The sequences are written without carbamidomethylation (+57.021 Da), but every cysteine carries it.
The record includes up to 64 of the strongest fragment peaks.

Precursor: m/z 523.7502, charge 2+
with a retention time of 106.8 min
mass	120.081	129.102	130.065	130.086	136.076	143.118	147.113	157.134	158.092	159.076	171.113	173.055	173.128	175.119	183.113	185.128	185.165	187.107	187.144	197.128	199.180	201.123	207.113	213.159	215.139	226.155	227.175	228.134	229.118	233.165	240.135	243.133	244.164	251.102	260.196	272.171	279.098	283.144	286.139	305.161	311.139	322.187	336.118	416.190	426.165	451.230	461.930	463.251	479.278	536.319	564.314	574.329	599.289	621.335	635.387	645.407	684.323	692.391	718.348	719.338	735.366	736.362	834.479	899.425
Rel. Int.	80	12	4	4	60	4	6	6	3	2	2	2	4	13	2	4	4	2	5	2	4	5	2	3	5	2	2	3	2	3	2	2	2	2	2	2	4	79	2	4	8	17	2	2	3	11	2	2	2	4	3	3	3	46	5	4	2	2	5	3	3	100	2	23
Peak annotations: immonium F 120.081; immonium Y 136.076; internal-GI-CO 143.118; y1-NH3 158.092; internal-GI 171.113; internal-DG 173.055; y1 175.119; internal-IE-CO 215.139; internal-IE 243.133; internal-YD-CO 251.102; internal-YD 279.098; a2 283.144; internal-DGI 286.139; y2-NH3 305.161; b2 311.139; y2 322.187; internal-YDG 336.118; b3 426.165; y3 451.230; y4 564.314; y5 621.335; y6-H2O 718.348; y6-NH3 719.338; y6 736.362; y7 899.425
First choice: FYDGIEFR
Chance of being right: 99%
Modified residues: none
Elemental formula: C50H67N11O14
Monoisotopic mass: 1045.4869 Da
Mass error: -1.0 ppm
Intensity explained: 79%
Backbone bonds with an ion: 7 of 7
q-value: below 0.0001
Order not fixed by the main ion series: none

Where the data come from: Experimental condition: organism: human gut microbiota; material: fecal microbes (stool). Proteins were subjected to digestion with trypsin. Setup: Orbitrap Fusion, HCD.